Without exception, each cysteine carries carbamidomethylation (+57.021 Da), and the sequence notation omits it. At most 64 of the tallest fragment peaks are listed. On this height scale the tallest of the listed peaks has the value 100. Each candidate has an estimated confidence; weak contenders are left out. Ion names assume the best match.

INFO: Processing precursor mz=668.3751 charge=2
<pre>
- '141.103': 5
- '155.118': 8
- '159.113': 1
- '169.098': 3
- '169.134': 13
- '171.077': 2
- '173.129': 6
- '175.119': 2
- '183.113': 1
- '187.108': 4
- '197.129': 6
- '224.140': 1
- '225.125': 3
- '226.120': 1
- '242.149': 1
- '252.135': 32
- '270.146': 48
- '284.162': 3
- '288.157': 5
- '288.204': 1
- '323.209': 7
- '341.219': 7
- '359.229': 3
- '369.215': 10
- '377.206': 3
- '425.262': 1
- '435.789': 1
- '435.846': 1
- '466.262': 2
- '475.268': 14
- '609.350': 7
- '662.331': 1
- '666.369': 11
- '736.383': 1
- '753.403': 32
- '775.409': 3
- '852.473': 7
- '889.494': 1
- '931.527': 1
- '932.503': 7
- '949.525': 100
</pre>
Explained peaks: 175.119 is y1; 288.204 is y2; 425.262 is y3; 609.350 is y5; 666.369 is y6; 753.403 is y7; 377.206 is y7^2; 852.473 is y8; 949.525 is y9; 475.268 is y9^2; 187.108 is b2; 288.157 is b3; 736.383 is y7-NH3; 932.503 is y9-NH3; 169.098 is b2-H2O; 270.146 is b3-H2O; 369.215 is b4-H2O; 159.113 is a2; 169.134 is internal VP-CO; 197.129 is internal VP; 284.162 is internal PVS
Call: VSTVPVSGPSHLR
ID confidence: very high, 99%
Modifications: none
Calculated mass: 1334.7306 Da
Precursor error: +3.7 ppm
Cleavages seen: 10 of 12
Protein match: Putative hydrolase DDAH2 (DDAH2, O95865)
Taxon: Homo sapiens
Residues the ladder does not order: V1-S2, P9-S10

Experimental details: The sample was obtained from Homo sapiens. Fragmentation was carried out by HCD.